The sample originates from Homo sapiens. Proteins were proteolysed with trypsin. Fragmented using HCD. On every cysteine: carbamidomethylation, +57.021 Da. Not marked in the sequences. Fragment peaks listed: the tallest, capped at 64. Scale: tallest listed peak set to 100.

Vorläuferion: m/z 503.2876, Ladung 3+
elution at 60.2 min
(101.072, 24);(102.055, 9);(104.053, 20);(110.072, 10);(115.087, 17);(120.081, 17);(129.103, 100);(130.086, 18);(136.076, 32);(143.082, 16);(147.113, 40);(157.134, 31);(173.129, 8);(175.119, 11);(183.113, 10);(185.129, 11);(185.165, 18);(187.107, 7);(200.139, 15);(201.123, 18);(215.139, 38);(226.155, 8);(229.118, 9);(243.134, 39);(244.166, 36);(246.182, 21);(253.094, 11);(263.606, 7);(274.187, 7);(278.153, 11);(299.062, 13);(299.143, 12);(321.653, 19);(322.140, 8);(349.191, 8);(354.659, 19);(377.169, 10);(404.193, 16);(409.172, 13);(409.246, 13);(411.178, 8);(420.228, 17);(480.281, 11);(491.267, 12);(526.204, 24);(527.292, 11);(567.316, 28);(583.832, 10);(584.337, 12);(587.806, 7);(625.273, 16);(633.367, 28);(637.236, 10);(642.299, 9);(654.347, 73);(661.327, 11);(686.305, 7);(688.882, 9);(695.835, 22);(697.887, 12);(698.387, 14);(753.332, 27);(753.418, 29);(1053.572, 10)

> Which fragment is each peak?
147.113: y1, 244.166: y2, 1053.572: y9, 527.292: y9^2, 583.832: y10^2, 633.367: y11^2, 697.887: y12^2, 243.134: b2, 129.103: y1-H2O, 130.086: y1-NH3, 226.155: y2-H2O, 688.882: y12-H2O^2, 215.139: a2, 420.228: GKYA internal, 102.055: imm. E, 120.081: imm. F, 136.076: imm. Y, 584.337: y10^2+i, 698.387: y12^2+i

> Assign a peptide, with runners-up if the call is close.
IEVIDGKYAFKPK (confident)

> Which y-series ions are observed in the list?
y1, y2, y9, y10, y11 and y12.

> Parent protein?
Transcription initiation factor IIE subunit beta (GTF2E2, P29084), residues 130 to 142.

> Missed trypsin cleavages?
1 missed: after K7.